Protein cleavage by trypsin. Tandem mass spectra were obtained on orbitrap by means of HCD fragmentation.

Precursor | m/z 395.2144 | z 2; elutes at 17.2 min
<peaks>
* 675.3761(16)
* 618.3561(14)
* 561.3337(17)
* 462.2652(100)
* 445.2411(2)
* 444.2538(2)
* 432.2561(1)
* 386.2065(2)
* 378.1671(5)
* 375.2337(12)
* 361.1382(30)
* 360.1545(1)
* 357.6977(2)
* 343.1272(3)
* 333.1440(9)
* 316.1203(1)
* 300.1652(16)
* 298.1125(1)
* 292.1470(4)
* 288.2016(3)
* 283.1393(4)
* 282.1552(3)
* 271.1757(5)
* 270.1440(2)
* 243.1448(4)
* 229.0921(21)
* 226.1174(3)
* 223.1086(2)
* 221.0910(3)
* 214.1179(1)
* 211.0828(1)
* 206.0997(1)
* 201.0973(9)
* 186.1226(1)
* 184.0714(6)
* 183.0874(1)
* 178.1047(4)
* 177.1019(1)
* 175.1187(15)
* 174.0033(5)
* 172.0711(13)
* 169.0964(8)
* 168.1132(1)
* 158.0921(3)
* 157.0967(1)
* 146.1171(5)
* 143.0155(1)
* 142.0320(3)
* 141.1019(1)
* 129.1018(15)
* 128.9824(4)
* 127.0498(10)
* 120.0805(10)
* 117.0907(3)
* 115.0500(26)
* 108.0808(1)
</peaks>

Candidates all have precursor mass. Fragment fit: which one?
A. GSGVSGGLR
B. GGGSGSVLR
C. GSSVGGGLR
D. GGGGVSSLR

D, peptide GGGGVSSLR. Matches among the b and y ions: 2 for A, 7 for B, 2 for C and 10 for D.

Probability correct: 99%
Assigned peaks: y4 462.2652, b2 115.0500, b4 229.0921, y5 561.3337, y7 675.3761, y1 175.1187, internal GV-CO 129.1018, y6 618.3561, b3 172.0711, y3 375.2337, a4 201.0973, y2-NH3 271.1757, y2 288.2016, y1-NH3 158.0921, y4-NH3 445.2411, y8-H2O++ 357.6977, y4-H2O 444.2538, p-H2O++ 386.2065, internal GGV 214.1179, internal GV 157.0967, b4-H2O 211.0828